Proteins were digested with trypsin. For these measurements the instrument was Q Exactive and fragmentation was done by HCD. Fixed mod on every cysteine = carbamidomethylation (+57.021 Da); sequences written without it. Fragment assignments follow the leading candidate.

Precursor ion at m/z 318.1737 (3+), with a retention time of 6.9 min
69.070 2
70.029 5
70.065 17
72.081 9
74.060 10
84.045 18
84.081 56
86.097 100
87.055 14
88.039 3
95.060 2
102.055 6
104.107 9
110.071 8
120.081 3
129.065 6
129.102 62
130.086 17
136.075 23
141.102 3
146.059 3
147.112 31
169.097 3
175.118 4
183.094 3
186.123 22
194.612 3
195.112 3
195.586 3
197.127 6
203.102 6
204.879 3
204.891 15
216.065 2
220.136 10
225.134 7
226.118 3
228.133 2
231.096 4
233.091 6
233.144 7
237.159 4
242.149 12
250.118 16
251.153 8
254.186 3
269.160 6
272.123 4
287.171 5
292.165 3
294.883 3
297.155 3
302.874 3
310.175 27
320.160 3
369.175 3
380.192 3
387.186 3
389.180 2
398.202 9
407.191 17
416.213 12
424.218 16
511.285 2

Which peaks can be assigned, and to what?
y1 147.11
y1++ 74.06
y2 310.18
y3 424.22
b2 186.12
b3 287.17
b4 416.21
y1-H2O 129.10
y1-NH3 130.09
y2-H2O 292.17
y3-NH3 407.19
b2-NH3 169.10
b4-H2O 398.20
b5-H2O 511.29
internal TE-CO 203.10
internal LN 228.13
internal TE 231.10
imm E-H2O 84.05
imm K-NH3 84.08
imm L/I 86.10
imm N 87.06
imm E 102.06
imm Y 136.08

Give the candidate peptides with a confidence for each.
1. GKTELNYK, probability 0.99

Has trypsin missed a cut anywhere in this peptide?
Yes, 1: after K2.